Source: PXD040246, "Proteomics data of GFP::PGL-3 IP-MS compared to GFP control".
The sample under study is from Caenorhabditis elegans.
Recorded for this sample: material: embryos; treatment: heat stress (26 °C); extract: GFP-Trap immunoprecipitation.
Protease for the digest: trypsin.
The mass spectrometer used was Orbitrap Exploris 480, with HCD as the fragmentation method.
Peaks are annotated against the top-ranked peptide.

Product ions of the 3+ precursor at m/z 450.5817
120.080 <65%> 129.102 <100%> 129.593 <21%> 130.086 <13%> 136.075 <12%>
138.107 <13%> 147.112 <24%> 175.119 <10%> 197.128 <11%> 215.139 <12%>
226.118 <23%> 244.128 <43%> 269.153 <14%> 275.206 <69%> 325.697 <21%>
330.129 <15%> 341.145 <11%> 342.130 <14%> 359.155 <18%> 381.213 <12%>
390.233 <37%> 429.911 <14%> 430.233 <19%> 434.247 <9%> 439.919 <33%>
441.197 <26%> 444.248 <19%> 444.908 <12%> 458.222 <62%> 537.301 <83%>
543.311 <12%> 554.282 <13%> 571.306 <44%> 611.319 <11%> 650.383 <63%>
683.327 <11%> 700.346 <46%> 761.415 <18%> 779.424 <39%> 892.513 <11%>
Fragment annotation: 147.112: y1, 275.206: y2, 138.107: y2++, 390.233: y3, 537.301: y4, 269.153: y4++, 650.383: y5, 325.697: y5++, 779.424: y6, 892.513: y7, 611.319: y10++, 244.128: b2, 359.155: b3, 458.222: b4, 571.306: b5, 700.346: b6, 129.102: y1-H2O, 130.086: y1-NH3, 129.593: y2-NH3++, 761.415: y6-H2O, 381.213: y6-H2O++, 226.118: b2-H2O, 341.145: b3-H2O, 342.130: b3-NH3, 441.197: b4-NH3, 554.282: b5-NH3, 683.327: b6-NH3, 543.311: a5, 444.908: prec-NH3+++, 330.129: int(DDV), 120.080: imm F
Shortlist:
* KDDVLELFDKK (99%)
Monoisotopic mass: 1348.7238 Da
Precursor error: -0.4 ppm
Explained intensity: 87%
Cleavages seen: 10 of 10
Organism: Caenorhabditis elegans
Stretches of unproven order: none